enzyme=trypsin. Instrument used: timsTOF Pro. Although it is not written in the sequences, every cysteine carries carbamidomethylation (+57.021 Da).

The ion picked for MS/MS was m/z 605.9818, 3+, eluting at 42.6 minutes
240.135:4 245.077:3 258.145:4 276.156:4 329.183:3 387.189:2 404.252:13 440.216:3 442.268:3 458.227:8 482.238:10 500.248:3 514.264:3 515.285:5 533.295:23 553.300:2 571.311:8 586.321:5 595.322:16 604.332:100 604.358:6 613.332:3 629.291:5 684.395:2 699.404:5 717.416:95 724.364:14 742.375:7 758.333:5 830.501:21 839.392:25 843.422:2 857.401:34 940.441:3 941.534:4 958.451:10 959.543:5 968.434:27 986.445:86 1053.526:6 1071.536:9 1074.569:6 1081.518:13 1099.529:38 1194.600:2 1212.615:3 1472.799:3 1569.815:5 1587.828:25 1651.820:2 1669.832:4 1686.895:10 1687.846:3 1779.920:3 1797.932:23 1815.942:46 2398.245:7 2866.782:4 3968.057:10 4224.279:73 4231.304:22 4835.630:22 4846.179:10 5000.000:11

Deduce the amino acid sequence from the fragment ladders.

Given a precursor m/z of 605.9818 and a charge of 3+, the neutral mass equals 1814.924 Da.

The y ladder begins at 19.018 (water plus a proton) and is read from the C-terminus:
y2 276.156: +257.138 = a gap consistent with E + K, or R + T
y3 404.252: +128.096 = K
y4 533.295: +129.043 = E
y5 604.332: +71.037 = A
y6 717.416: +113.084 = L/I
y7 830.501: +113.085 = L/I
y8 959.543: +129.042 = E
y9 1074.569: +115.026 = D
y? 1472.799: +398.230 = a stretch that the mass alone does not identify
y? 1587.828: +115.029 = D
y? 1686.895: +99.067 = V
Interval from the last y ion to the full peptide (MH+): 129.04 = E

Beginning at a proton (1.007), read the b ions from the N-terminus:
b? 500.248: +499.241 = a stretch that the mass alone does not identify
b? 613.332: +113.084 = L/I
b? 742.375: +129.043 = E
b? 857.401: +115.026 = D
b? 986.445: +129.044 = E
b? 1099.529: +113.084 = L/I
b? 1212.615: +113.086 = L/I
b? 1669.832: +457.217 = a stretch that the mass alone does not identify
From: last b ion; to: whole peptide (MH+ - H2O); difference: 128.09 = K

Between the cleavages of b 500.248 and y 1472.799, by the precursor mass: 156.11 = R
Between the cleavages of b 1669.832 and y 276.156, by the precursor mass: 129.05 = E

Match: EVDRLEDELLAEKEK, calculated mass 1814.926 Da. The mass differences alone cannot distinguish L from I.

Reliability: 99%
Interpreted peaks: 276.156 -> y2, 404.252 -> y3, 533.295 -> y4, 604.332 -> y5, 717.416 -> y6, 830.501 -> y7, 959.543 -> y8, 1074.569 -> y9, 1472.799 -> y12, 1587.828 -> y13, 1686.895 -> y14, 500.248 -> b4, 613.332 -> b5, 742.375 -> b6, 857.401 -> b7, 986.445 -> b8, 1099.529 -> b9, 1212.615 -> b10, 1669.832 -> b14, 258.145 -> y2-H2O, 515.285 -> y4-H2O, 586.321 -> y5-H2O, 699.404 -> y6-H2O, 941.534 -> y8-H2O, 1569.815 -> y13-H2O, 482.238 -> b4-H2O, 595.322 -> b5-H2O, 724.364 -> b6-H2O, 839.392 -> b7-H2O, 968.434 -> b8-H2O, 1081.518 -> b9-H2O, 1194.600 -> b10-H2O, 1651.820 -> b14-H2O, 958.451 -> a8, 1071.536 -> a9, 1815.942 -> precursor, 245.077 -> internal-ED, 329.183 -> internal-AEK, 387.189 -> internal-EKE, 442.268 -> internal-LAEK, 458.227 -> internal-AEKE, 514.264 -> internal-DRLE